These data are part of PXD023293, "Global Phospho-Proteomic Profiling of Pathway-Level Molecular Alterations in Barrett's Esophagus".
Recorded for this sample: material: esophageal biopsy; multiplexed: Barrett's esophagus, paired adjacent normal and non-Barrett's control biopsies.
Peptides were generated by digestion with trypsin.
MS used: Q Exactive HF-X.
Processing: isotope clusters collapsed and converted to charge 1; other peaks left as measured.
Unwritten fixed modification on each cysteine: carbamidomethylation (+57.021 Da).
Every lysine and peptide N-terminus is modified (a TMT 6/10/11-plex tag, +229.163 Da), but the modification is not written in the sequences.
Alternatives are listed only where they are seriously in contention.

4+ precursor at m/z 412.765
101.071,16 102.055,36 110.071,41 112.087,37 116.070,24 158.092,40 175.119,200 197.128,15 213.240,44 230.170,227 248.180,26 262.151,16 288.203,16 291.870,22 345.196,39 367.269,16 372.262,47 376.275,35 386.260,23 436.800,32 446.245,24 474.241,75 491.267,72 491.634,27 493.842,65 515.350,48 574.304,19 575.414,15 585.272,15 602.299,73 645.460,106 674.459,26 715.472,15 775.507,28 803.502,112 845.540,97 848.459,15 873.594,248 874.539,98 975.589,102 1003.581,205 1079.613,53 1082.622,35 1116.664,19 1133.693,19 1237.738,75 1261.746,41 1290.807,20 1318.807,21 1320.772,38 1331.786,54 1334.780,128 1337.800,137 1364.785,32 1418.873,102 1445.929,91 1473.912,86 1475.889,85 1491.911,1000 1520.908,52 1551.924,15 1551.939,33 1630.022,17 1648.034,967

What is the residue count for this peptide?
8 residues.

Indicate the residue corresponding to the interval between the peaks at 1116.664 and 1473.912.
The difference is 357.248, which corresponds to lysine (K) with a TMT 6/10/11-plex tag, residue mass 357.258.

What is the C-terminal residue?
It is arginine (R).

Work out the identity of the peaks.
175.12 = y1, 645.46 = y3, 845.54 = y5, 674.46 = b2, 803.50 = b3, 874.54 = b4, 1003.58 = b5, 1116.66 = b6, 1473.91 = b7, 158.09 = y1-NH3, 515.35 = y2-NH3, 775.51 = a3, 975.59 = a5, 1445.93 = a7, 1648.03 = prec, 102.06 = immonium E, 112.09 = immonium R-NH3, 230.17 = whole tag

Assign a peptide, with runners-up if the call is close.
SKEAEIKR
Probability correct: 0.99